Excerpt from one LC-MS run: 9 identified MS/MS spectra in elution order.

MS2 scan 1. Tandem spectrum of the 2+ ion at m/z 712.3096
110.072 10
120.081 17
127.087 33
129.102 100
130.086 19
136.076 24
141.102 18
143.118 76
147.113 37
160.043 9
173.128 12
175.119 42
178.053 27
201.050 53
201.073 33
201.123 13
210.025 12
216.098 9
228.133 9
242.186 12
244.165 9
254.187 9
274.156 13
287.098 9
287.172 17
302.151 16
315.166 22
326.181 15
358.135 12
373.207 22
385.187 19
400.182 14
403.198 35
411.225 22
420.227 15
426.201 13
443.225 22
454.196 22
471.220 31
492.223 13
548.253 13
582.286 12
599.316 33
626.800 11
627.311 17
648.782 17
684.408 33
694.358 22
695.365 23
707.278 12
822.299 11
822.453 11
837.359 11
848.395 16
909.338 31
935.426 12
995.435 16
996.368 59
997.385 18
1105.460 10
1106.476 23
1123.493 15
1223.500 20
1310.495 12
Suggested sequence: ISGGLSSDEENC[Carbamidomethyl]R - almost certain
Ion assignments: 173.128 is a2 | 175.119 is y1 | 201.123 is b2 | 287.172 is a4 | 315.166 is b4 | 707.278 is y5 | 822.299 is y6 | 909.338 is y7 | 996.368 is y8 | 1223.500 is y11

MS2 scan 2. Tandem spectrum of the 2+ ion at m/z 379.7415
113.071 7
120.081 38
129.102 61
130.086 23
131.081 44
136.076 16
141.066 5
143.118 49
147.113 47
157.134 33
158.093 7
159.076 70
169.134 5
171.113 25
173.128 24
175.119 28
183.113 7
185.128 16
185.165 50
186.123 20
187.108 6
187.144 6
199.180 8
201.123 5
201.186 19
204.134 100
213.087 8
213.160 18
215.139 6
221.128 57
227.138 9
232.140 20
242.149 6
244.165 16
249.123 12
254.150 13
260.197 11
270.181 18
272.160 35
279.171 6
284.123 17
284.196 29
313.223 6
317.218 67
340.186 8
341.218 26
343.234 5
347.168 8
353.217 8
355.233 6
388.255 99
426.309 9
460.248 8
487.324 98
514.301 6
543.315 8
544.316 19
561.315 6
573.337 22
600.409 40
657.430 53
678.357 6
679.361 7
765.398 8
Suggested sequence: TGLVALGK - almost certain
Ion assignments: 129.102 is y1-H2O | 130.086 is y1-NH3 | 131.081 is a2 | 141.066 is b2-H2O | 143.118 is internal-GL-CO | 147.113 is y1 | 157.134 is internal-AL-CO | 159.076 is b2 | 171.113 is internal-GL | 185.128 is internal-AL | 185.165 is internal-LV-CO | 186.123 is y2-H2O | 187.108 is y2-NH3 | 204.134 is y2 | 213.160 is internal-LV | 242.149 is internal-ALG | 244.165 is y5++ | 254.150 is b3-H2O | 270.181 is internal-GLV | 272.160 is b3 | 284.196 is internal-LVA | 317.218 is y3 | 341.218 is internal-GLVA | 353.217 is b4-H2O | 388.255 is y4 | 487.324 is y5 | 600.409 is y6 | 657.430 is y7

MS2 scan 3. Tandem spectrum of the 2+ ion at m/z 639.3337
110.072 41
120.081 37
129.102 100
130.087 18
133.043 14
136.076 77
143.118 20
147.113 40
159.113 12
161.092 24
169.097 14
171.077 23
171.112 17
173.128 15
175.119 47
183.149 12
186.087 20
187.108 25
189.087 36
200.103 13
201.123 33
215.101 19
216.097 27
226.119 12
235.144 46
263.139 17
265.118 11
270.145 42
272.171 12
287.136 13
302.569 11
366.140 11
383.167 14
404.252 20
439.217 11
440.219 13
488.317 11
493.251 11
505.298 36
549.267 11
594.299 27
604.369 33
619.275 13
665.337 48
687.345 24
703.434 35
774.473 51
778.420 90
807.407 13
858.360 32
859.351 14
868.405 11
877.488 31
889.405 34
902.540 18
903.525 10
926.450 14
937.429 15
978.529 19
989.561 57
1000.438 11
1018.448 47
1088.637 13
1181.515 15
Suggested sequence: ANNTVLATGGFGR - almost certain
Ion assignments: 120.081 is imm F | 175.119 is y1 | 186.087 is b2 | 216.097 is internal-TGG | 287.136 is internal-ATGG | 383.167 is b4-H2O | 493.251 is y5 | 594.299 is y6 | 665.337 is y7 | 778.420 is y8 | 877.488 is y9 | 978.529 is y10
Probable second peptide in the scan: TSVSQAVVTGSLK (2+), giving 147.113 is y1 | 189.087 is b2 | 404.252 is y4 | 505.298 is y5 | 604.369 is y6 | 703.434 is y7 | 774.473 is y8 | 989.561 is y10 | 1088.637 is y11

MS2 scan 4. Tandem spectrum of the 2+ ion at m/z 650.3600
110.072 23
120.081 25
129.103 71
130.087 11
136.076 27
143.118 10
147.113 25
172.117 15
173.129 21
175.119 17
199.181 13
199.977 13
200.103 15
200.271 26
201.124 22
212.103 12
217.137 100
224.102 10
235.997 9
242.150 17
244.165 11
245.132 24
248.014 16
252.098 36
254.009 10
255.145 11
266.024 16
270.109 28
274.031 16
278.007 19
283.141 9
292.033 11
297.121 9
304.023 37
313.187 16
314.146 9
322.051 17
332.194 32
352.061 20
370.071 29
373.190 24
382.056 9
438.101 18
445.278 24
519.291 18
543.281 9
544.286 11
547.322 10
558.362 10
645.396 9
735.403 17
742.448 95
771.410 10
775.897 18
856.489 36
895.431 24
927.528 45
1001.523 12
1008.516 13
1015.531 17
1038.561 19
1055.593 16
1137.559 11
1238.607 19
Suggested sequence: MLQANPSLLGQK - almost certain
Ion assignments: 129.103 is y1-H2O | 130.087 is y1-NH3 | 147.113 is y1 | 217.137 is a2 | 245.132 is b2 | 283.141 is internal-ANP | 313.187 is internal-LQA | 314.146 is internal-QAN | 332.194 is y3 | 373.190 is b3 | 445.278 is y4 | 519.291 is y10-H2O++ | 558.362 is y5 | 645.396 is y6 | 742.448 is y7 | 856.489 is y8 | 927.528 is y9 | 1008.516 is b10-NH3 | 1038.561 is y10-NH3 | 1055.593 is y10

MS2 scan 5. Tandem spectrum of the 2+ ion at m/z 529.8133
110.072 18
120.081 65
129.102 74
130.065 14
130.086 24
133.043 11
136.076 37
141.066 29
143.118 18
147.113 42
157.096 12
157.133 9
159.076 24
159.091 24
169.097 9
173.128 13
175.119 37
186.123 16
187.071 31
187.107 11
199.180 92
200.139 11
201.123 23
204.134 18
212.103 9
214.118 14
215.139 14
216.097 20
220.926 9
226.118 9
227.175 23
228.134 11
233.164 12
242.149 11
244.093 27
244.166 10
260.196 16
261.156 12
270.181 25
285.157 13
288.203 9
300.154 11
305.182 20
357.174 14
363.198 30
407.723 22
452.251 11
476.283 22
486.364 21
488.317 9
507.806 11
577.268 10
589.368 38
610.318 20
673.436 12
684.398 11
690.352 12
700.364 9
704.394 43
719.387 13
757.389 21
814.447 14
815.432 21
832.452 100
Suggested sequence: LIQDLITSR - almost certain
Ion assignments: 175.119 is y1 | 199.180 is a2 | 227.175 is b2 | 357.174 is internal-IQD | 363.198 is y3 | 407.723 is y7-H2O++ | 452.251 is b4-H2O | 476.283 is y4 | 589.368 is y5 | 704.394 is y6 | 814.447 is y7-H2O | 815.432 is y7-NH3 | 832.452 is y7

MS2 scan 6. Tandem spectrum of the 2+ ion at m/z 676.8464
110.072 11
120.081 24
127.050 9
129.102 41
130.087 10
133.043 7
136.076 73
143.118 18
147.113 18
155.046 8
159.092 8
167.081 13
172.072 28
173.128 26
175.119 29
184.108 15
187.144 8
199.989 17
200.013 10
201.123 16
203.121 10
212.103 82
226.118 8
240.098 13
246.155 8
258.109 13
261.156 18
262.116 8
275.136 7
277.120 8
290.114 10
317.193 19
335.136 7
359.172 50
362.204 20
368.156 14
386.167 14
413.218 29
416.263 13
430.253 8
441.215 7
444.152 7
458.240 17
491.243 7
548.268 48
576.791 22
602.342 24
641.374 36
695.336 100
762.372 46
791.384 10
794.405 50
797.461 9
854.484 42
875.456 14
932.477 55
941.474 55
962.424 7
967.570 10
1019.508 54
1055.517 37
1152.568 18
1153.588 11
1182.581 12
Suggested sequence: LSPNFVFGETNK - almost certain
Ion assignments: 120.081 is imm F | 129.102 is y1-H2O | 130.087 is y1-NH3 | 147.113 is y1 | 173.128 is a2 | 201.123 is b2 | 261.156 is y2 | 359.172 is internal-PNF | 362.204 is y3 | 458.240 is internal-PNFV | 491.243 is y4 | 548.268 is y5 | 576.791 is y10++ | 695.336 is y6 | 794.405 is y7 | 941.474 is y8 | 1055.517 is y9 | 1152.568 is y10

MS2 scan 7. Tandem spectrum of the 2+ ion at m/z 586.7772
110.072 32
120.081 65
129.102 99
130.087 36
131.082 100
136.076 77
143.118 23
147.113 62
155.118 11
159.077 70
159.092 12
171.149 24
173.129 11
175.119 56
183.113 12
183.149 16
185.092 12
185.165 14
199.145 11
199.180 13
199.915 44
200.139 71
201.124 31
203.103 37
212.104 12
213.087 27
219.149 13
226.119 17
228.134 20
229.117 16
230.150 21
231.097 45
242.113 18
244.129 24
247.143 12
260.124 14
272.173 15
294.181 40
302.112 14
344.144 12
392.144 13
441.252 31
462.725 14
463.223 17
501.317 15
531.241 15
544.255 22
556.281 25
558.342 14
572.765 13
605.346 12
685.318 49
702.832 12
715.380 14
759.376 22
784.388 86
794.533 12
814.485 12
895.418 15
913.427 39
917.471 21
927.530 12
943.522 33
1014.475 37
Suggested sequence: SATEVEDFFK - almost certain
Ion assignments: 120.081 is imm F | 129.102 is y1-H2O | 130.087 is y1-NH3 | 131.082 is a2 | 147.113 is y1 | 159.077 is b2 | 242.113 is b3-H2O | 260.124 is b3 | 294.181 is y2 | 344.144 is internal-VED | 392.144 is internal-EDF | 441.252 is y3 | 556.281 is y4 | 685.318 is y5 | 784.388 is y6 | 895.418 is y7-H2O | 913.427 is y7 | 1014.475 is y8

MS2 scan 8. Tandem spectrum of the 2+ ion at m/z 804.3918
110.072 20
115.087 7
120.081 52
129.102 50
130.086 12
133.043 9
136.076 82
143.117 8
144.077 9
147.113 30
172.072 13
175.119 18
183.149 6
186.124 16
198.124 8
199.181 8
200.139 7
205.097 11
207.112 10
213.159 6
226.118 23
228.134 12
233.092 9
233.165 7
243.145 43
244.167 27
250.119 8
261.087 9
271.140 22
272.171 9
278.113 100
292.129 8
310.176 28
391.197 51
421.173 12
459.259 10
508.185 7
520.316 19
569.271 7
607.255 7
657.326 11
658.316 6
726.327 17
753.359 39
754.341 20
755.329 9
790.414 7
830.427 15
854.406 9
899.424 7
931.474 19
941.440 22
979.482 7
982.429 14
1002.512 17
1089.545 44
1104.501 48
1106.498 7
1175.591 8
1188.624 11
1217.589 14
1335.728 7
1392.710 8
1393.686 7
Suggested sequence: YNLIYSTPSC[Carbamidomethyl]YVK - almost certain
Ion assignments: 129.102 is y1-H2O | 130.086 is y1-NH3 | 133.043 is imm C(cam) | 136.076 is imm Y | 147.113 is y1 | 250.119 is a2 | 261.087 is b2-NH3 | 278.113 is b2 | 391.197 is b3 | 508.185 is internal-PSC[Carbamidomethyl]Y | 569.271 is y4 | 607.255 is internal-PSC[Carbamidomethyl]YV | 657.326 is y11-NH3++ | 753.359 is y6 | 854.406 is y7 | 941.440 is y8 | 1104.501 is y9 | 1217.589 is y10
Probable second peptide in the scan: FGTDVSATGNANLWR (2+), giving 175.119 is y1 | 205.097 is b2 | 421.173 is b4 | 830.427 is y7 | 931.474 is y8 | 1002.512 is y9 | 1089.545 is y10

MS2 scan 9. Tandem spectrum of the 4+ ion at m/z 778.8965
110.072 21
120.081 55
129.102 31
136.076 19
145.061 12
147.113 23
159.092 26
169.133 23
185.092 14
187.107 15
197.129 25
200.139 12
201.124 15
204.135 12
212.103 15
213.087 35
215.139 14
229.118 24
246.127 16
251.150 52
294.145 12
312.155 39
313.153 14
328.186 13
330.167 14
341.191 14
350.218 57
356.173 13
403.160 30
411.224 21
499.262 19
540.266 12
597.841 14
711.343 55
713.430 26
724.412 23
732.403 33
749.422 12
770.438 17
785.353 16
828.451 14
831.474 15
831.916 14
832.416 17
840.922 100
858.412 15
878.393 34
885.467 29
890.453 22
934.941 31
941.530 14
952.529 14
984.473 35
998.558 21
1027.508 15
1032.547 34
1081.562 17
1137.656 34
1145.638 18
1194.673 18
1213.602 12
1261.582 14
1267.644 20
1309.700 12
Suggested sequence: LHVPVADVSNIVIWGNHSSTQFPDASHGK - almost certain
Ion assignments: 110.072 is imm H | 120.081 is imm F | 129.102 is y1-H2O | 147.113 is y1 | 159.092 is imm W | 169.133 is internal-VP-CO | 185.092 is internal-PD-CO | 187.107 is y2-NH3 | 197.129 is internal-VP | 204.135 is y2 | 213.087 is internal-PD | 251.150 is b2 | 341.191 is y3 | 350.218 is b3 | 356.173 is y7++ | 499.262 is y5 | 711.343 is y7 | 732.403 is b7 | 785.353 is y15++ | 831.474 is b8 | 858.412 is y8 | 878.393 is y16++ | 934.941 is y17++ | 984.473 is y18++ | 1032.547 is b10 | 1145.638 is b11 | 1261.582 is y12

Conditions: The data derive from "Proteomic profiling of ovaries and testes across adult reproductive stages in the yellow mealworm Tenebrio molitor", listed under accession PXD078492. The origin of the sample is Tenebrio molitor. Sample conditions: material: ovary; time: 1 days post-eclosion. Enzymatic digestion was performed using trypsin. Instrument used: Q Exactive HF. Fragmentation used: HCD.